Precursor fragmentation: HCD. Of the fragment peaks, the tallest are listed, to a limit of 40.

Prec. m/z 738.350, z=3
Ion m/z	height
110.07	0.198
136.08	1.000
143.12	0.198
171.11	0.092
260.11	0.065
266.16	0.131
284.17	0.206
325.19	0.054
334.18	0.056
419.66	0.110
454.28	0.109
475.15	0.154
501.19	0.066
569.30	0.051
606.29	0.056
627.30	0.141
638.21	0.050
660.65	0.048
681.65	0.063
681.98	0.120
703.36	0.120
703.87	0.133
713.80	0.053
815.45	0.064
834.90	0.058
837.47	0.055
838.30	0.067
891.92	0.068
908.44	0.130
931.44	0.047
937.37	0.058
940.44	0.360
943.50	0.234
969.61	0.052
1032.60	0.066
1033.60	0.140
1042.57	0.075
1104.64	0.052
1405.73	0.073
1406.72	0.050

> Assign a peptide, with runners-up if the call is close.
GLYPDM[+15.9949]DPEHVGAFVDAVHK, probability 0.99

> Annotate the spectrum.
immonium H (110.07); immonium Y (136.08); a2 (143.12); b2 (171.11); y2-H2O (266.16); y2 (284.17); b3 (334.18); y4 (454.28); PDM[+15.9949]D internal (475.15); y5 (569.30); y17^3 (627.30); y18^3 (681.65); y18^3 isotope (681.98); y13^2 (703.36); y13^2 isotope (703.87); y7 (815.45); y16^2 (891.92); y17-CH4SO^2 (908.44); y17-H2O^2 (931.44); y17^2 (940.44); y9 (943.50); y10 (1042.57); y13 (1405.73)